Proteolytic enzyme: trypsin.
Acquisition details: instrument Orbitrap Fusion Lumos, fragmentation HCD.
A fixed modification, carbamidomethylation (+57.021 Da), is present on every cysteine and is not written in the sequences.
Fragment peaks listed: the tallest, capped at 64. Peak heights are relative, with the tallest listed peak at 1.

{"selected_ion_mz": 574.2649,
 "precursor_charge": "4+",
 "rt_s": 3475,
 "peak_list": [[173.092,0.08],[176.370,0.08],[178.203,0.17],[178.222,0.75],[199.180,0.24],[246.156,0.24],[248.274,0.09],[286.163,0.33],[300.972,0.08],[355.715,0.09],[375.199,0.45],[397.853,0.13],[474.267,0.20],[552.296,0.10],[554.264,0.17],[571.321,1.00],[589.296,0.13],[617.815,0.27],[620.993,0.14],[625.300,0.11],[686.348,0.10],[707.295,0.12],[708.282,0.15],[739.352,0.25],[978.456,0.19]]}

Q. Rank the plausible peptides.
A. KFYDANYDGK(gg)EYDPVEAR
How sure: secure

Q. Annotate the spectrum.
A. {"y_5": 571.32, "y_3": 375.20, "y_5 2+": 286.16, "y_2": 246.16, "y_4": 474.27, "y_8": 978.46, "b_4": 554.26, "b_5": 625.30, "y_6": 686.35}

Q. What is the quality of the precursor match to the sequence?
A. m/z (calc) = 574.2645; error = +0.8 ppm.

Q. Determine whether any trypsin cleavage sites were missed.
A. n = 1; after K1.